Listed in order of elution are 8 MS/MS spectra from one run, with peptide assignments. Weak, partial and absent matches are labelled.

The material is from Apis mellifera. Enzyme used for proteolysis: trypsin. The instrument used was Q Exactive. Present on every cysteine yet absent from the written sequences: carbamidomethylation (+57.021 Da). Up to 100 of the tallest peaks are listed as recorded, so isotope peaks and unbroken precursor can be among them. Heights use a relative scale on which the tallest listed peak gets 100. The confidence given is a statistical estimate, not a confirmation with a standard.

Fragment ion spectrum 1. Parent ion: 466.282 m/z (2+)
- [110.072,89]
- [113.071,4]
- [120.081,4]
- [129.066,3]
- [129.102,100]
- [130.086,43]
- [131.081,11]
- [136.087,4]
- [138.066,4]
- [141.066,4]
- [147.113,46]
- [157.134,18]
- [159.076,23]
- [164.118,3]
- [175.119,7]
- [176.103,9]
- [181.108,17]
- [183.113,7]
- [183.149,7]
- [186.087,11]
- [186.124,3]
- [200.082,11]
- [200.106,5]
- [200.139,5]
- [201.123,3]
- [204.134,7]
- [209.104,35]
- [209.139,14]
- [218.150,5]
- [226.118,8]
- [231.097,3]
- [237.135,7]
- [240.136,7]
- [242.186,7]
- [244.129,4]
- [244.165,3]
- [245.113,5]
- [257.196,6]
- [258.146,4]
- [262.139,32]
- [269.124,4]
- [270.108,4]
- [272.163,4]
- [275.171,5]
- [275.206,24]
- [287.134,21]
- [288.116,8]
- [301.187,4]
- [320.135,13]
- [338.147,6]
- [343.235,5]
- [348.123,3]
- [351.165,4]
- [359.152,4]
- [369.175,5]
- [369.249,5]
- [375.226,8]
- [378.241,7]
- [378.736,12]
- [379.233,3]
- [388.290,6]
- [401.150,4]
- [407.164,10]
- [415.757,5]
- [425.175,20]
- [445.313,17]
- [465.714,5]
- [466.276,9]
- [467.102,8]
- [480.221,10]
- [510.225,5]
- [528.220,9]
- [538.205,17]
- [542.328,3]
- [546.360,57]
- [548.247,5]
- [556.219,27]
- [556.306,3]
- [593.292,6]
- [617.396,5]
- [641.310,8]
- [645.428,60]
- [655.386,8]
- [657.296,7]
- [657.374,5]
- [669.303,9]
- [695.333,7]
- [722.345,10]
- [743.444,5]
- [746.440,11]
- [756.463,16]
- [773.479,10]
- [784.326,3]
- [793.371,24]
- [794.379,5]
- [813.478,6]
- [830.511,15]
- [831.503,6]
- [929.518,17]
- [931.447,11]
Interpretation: TGQVTGLKK
Chance of being right: 0.99
From protein: Superoxide dismutase [Cu-Zn] (409398, A0A7M6UDS2); Protein positions: 30-38; Order not shown by the fragments: none
Peak identities: 129.102: y1-H2O; 130.086: y1-NH3; 131.081: a2; 141.066: b2-H2O; 147.113: y1; 159.076: b2; 240.136: int(VTG-H2O); 257.196: y2-H2O; 258.146: int(VTG); 269.124: b3-H2O; 270.108: b3-NH3; 275.206: y2; 287.134: b3; 369.175: b4-NH3; 378.241: y7-H2O(2+); 378.736: y7-NH3(2+); 388.290: y3; 415.757: y8(2+); 445.313: y4; 546.360: y5; 645.428: y6; 756.463: y7-NH3; 773.479: y7; 813.478: y8-NH3; 830.511: y8

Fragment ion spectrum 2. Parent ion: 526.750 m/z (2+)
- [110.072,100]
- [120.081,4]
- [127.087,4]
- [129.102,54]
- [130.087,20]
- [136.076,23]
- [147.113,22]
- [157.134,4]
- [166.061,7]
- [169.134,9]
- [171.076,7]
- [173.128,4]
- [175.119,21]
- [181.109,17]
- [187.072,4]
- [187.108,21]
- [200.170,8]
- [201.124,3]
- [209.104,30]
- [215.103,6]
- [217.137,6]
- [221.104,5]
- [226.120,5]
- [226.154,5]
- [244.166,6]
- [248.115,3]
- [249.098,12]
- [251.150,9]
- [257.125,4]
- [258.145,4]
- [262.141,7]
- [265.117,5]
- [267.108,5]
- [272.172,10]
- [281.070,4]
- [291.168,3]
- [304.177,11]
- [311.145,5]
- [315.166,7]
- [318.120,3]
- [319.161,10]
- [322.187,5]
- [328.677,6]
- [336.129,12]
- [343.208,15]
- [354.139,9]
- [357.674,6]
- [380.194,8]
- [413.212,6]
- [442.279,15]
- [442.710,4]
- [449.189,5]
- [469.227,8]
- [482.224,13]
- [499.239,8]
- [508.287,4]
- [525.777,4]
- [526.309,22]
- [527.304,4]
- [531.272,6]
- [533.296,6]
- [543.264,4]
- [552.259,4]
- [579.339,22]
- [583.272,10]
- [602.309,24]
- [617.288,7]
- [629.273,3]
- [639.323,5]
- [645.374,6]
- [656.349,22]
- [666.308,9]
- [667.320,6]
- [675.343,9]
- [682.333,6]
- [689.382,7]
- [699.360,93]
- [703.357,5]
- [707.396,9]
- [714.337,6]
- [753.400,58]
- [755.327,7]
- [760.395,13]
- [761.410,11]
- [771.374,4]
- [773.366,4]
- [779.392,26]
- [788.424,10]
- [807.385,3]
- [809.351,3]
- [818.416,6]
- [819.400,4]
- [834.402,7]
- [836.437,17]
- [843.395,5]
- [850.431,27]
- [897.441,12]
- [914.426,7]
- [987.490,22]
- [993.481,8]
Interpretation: HALM[+15.9949]TYGDK via the M+1 peak
Chance of being right: 0.99
From protein: Myosin regulatory light chain 2 (LOC409881, A0A7M7GSU9); Protein positions: 166-174; Order not shown by the fragments: none
Peak identities: 110.072: immonium H; 129.102: y1-H2O; 130.087: y1-NH3; 136.076: immonium Y; 147.113: y1; 181.109: a2; 209.104: b2; 262.141: y2; 304.177: b3-H2O; 319.161: y3; 322.187: b3; 469.227: b4; 482.224: y4; 552.259: b5-H2O; 583.272: y5; 666.308: y6-CH4SO; 779.392: y7-CH4SO; 843.395: y7; 850.431: y8-CH4SO; 914.426: y8

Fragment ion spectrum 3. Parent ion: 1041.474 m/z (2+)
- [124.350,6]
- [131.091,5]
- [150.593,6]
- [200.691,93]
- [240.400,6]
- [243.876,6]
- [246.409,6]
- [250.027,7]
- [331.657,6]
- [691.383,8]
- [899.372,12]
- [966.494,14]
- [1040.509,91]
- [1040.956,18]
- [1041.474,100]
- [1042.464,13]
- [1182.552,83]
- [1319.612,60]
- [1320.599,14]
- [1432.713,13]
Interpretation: SSGSNDTLHSESSTVSASATR via the M+1 peak
Chance of being right: 0.90
From protein: Na(+)/H(+) exchange regulatory cofactor NHE-RF1 (413207, A0A7M7LPE4); Protein positions: 147-167; Order not shown by the fragments: S1-T7, S10-E11, S12-T14, V15-R21
Peak identities: 691.383: y7; 899.372: b9; 966.494: y10; 1182.552: y12; 1319.612: y13; 1432.713: y14

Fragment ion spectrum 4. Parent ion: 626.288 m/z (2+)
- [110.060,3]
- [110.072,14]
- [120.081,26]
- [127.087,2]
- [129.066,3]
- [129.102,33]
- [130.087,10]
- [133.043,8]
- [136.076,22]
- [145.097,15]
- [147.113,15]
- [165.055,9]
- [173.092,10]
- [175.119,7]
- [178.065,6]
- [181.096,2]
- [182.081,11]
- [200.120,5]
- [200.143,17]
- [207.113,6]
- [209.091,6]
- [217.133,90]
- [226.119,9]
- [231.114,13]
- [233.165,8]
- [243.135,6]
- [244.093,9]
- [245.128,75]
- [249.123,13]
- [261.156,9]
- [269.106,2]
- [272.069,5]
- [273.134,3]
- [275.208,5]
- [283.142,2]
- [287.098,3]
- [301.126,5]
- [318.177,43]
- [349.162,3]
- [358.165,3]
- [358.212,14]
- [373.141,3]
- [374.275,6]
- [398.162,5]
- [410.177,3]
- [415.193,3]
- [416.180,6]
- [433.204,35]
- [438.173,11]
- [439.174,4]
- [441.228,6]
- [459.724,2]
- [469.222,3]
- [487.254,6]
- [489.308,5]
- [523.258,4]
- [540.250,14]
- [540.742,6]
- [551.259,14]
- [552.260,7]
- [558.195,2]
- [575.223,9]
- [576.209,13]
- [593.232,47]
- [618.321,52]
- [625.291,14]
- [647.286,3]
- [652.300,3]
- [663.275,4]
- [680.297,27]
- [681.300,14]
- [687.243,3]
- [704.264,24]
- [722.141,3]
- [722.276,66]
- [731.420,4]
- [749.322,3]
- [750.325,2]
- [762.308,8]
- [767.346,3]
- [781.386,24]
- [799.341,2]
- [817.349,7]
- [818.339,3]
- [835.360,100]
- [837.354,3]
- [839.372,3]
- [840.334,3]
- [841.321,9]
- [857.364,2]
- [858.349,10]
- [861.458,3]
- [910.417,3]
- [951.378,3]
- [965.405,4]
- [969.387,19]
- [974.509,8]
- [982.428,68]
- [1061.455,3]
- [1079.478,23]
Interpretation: ATPFIECN[+0.9840]GNK
Chance of being right: 0.99
From protein: Collagen alpha-1(IV) chain (LOC408552, A0A7M7R5C5); Protein positions: 1869-1879; Order not shown by the fragments: A1-T2
Peak identities: 120.081: immonium F; 129.102: y1-H2O; 130.087: y1-NH3; 133.043: immonium C(cam); 145.097: a2; 147.113: y1; 173.092: b2; 217.133: int(PF-CO); 243.135: int(IE); 245.128: int(PF); 261.156: y2; 287.098: int(N[+0.9840]GN); 318.177: y3; 358.212: int(PFI); 415.193: y4-H2O; 416.180: y4-NH3; 433.204: y4; 487.254: int(PFIE); 576.209: y5-NH3; 593.232: y5; 647.286: int(PFIEC); 704.264: y6-H2O; 722.276: y6; 762.308: int(PFIECN[+0.9840]); 817.349: y7-H2O; 818.339: y7-NH3; 835.360: y7; 965.405: y8-NH3; 982.428: y8; 1079.478: y9

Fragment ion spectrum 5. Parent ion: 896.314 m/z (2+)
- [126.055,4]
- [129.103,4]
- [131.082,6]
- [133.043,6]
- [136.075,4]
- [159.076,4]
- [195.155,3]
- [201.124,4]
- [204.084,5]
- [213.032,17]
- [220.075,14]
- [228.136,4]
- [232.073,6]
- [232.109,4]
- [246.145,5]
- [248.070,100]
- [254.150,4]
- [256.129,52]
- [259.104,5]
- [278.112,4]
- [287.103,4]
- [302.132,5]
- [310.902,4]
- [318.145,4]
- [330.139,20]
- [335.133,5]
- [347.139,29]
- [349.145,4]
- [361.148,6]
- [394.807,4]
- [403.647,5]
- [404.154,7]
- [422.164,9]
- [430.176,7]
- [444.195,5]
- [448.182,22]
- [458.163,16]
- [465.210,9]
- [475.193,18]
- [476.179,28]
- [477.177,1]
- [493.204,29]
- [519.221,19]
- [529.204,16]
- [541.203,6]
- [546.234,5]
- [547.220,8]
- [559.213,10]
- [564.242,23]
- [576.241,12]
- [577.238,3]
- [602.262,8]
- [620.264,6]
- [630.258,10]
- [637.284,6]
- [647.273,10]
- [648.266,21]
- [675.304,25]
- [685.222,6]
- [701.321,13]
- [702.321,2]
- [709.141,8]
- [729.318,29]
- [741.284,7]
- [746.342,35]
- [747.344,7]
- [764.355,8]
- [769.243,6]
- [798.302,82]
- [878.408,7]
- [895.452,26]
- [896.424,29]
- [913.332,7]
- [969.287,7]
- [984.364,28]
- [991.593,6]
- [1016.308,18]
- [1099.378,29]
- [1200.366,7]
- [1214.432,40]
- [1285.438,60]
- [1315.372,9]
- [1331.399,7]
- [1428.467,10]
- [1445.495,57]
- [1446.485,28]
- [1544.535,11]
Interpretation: SCVCADDADGPCTDNL with a sodium ion in place of a proton (+21.982 Da); the site is not settled
Chance of being right: 0.90
From protein: LOW QUALITY PROTEIN: nidogen-2 (LOC408797, A0A7M7L2C4); Protein positions: 1439-1454
Peak identities: 133.043: immonium C(cam); 220.075: a2; 232.073: int(CA); 246.145: y2; 248.070: b2; 347.139: b3; 741.284: y6; 798.302: y7; 913.332: y8; 984.364: y9; 1099.378: y10; 1214.432: y11; 1285.438: y12; 1428.467: y13-NH3; 1445.495: y13; 1544.535: y14

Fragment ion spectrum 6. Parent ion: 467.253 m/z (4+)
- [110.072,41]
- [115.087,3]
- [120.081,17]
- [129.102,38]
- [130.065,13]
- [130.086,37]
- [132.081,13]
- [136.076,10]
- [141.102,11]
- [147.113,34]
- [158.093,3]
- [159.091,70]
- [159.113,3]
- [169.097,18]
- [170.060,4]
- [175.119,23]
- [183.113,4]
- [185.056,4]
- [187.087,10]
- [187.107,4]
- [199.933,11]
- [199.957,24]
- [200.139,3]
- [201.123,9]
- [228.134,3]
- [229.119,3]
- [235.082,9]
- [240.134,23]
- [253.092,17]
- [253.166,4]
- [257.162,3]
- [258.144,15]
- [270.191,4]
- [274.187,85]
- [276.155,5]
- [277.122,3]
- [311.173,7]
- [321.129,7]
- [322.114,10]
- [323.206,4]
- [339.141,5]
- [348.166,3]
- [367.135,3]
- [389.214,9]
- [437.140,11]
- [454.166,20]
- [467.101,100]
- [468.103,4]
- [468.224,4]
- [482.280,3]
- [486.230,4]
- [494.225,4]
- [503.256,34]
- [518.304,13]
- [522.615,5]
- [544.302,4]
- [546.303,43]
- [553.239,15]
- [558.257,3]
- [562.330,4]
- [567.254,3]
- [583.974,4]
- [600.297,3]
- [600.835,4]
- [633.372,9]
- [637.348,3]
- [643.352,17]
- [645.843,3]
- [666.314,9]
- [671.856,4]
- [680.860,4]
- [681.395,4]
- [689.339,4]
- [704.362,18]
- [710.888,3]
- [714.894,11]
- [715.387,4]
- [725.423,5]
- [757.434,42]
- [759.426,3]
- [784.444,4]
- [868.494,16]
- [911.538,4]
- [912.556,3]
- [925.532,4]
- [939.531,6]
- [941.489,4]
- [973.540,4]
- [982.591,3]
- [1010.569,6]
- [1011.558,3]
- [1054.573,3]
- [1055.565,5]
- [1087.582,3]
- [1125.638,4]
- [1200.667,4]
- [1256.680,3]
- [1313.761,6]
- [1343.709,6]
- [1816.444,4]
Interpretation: VSNHDILNLRPLSMEK
Chance of being right: 0.99
From protein: Vitellogenin (Vg, Q868N5); Protein positions: 1042-1057; Order not shown by the fragments: V1-S2, L9-R10, P11-L12, S13-M14
Peak identities: 110.072: immonium H; 129.102: y1-H2O; 130.065: y2-NH3(2+); 130.086: y1-NH3; 147.113: y1; 159.113: a2; 169.097: b2-H2O; 187.107: b2; 258.144: y2-H2O; 276.155: y2; 277.122: b5(2+); 321.129: int(SNH-H2O); 339.141: int(SNH); 367.135: int(NHD); 454.166: int(SNHD); 494.225: y4; 522.615: y13(3+); 544.302: y9(2+); 553.239: b5; 558.257: int(PLSME); 600.835: y10(2+); 666.314: b6; 704.362: y6; 714.894: y12(2+); 973.540: y8; 1087.582: y9; 1200.667: y10; 1313.761: y11

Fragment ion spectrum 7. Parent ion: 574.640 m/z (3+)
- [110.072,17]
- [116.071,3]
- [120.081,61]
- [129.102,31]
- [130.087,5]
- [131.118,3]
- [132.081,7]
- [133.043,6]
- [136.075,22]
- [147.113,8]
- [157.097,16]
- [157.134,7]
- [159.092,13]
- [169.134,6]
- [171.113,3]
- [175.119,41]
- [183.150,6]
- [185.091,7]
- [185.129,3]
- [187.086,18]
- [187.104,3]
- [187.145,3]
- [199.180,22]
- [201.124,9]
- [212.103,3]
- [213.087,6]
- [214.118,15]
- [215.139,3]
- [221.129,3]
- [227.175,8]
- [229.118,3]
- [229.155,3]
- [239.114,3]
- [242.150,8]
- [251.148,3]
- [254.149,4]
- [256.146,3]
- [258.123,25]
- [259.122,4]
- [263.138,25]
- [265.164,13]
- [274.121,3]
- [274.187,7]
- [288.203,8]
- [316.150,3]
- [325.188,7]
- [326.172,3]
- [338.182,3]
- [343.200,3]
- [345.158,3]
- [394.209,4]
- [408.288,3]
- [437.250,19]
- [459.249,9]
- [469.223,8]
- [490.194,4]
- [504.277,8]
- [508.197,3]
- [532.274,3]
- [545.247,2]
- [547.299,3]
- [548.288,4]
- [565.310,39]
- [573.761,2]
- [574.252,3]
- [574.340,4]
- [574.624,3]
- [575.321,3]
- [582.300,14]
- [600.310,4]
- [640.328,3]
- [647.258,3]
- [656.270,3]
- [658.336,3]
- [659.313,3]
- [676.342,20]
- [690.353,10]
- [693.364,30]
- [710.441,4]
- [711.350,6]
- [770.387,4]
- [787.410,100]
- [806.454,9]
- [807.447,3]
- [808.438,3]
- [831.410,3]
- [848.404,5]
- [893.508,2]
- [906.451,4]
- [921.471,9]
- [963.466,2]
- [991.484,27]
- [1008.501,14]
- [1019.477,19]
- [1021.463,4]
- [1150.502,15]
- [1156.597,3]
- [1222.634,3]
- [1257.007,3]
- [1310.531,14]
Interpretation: AWIQTLSDLQQYVR via the M+1 peak
Chance of being right: 0.99
From protein: Adenylyl cyclase-associated protein 1 isoform X1 (LOC410158, A0A7M7R415); Protein positions: 513-526; Order not shown by the fragments: A1-W2, I3-Q4
Peak identities: 136.075: immonium Y; 159.092: immonium W; 175.119: y1; 258.123: b2; 274.187: y2; 316.150: int(LSD); 437.250: y3; 547.299: y4-H2O; 548.288: y4-NH3; 565.310: y4; 582.300: b5-H2O; 600.310: b5; 676.342: y5-NH3; 693.364: y5; 806.454: y6; 921.471: y7; 991.484: y8-NH3; 1008.501: y8; 1156.597: b10; 1222.634: y10

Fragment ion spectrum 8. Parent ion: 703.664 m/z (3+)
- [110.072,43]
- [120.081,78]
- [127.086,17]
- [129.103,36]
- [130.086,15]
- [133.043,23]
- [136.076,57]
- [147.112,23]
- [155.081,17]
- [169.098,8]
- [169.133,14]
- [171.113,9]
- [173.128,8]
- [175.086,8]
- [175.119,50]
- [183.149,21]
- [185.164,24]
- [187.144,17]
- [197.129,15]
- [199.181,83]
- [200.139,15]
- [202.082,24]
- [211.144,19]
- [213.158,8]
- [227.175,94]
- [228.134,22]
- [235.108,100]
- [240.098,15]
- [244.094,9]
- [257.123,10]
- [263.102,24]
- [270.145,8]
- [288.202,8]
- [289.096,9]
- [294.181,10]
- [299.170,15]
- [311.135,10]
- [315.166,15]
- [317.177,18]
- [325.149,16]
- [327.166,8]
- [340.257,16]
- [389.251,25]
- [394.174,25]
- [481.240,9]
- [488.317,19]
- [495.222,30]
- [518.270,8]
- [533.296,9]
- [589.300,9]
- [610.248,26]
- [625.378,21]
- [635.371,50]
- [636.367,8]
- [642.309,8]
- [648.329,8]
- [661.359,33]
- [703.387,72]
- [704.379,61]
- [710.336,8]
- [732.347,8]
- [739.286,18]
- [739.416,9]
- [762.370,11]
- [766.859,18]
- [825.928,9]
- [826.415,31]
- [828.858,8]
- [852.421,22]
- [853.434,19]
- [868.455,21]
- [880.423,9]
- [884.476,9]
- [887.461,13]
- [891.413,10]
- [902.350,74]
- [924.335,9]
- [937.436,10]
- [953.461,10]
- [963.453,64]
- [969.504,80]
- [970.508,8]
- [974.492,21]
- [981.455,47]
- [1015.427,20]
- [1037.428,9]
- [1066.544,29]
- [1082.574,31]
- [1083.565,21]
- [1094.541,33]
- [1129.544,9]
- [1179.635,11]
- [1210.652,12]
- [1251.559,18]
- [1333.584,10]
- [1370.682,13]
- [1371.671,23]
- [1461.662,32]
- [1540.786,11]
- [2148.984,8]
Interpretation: unidentified